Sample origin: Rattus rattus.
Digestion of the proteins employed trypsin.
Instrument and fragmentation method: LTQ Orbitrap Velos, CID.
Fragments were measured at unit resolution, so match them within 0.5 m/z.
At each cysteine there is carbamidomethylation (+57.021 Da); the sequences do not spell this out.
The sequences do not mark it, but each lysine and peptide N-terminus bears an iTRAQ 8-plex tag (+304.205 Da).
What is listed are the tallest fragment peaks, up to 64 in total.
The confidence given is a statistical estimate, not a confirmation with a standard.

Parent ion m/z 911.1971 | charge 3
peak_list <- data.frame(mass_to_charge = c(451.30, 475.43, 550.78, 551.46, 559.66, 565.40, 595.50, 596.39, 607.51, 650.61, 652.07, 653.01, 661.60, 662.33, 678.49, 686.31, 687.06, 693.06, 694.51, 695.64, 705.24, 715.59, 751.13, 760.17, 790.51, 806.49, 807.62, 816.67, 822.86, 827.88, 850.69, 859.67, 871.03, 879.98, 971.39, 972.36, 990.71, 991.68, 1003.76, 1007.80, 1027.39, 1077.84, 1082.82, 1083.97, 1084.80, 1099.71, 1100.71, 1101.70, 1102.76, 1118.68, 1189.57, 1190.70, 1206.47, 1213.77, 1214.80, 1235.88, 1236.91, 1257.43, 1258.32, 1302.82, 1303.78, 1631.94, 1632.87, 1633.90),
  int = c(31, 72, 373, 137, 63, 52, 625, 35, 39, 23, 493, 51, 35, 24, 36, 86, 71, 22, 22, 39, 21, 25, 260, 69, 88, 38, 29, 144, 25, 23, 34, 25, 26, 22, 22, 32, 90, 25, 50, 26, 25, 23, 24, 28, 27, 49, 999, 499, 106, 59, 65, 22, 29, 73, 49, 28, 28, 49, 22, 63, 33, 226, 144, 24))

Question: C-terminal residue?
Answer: K, that is, lysine.

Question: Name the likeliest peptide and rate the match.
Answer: AVSVESLQALSELPPEVLNK
ID confidence: 99%

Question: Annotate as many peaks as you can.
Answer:
1100.71 y7
595.50 b9^2
1101.70 y7 13C
652.07 b10^2
550.78 y7^2
751.13 b12-18^2
1631.94 b13
816.67 b13^2
1632.87 b13 13C
990.71 b7
790.51 b5
686.31 b11-18^2
1213.77 y8
475.43 b2
1302.82 b10
1118.68 b8
565.40 y2
1003.76 y6
1214.80 y8 13C
607.51 y8^2
678.49 y3
1303.78 b10 13C
451.30 y1
991.68 b7 13C
715.59 y10^2

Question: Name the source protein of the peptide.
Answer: Cullin-7 (Cul7, D3ZEF4, Rattus norvegicus), residues 1475 to 1494.

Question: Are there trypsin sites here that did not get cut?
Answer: No missed cleavages.

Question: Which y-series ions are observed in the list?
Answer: y1, y2, y3, y6, y7, y8 and y10.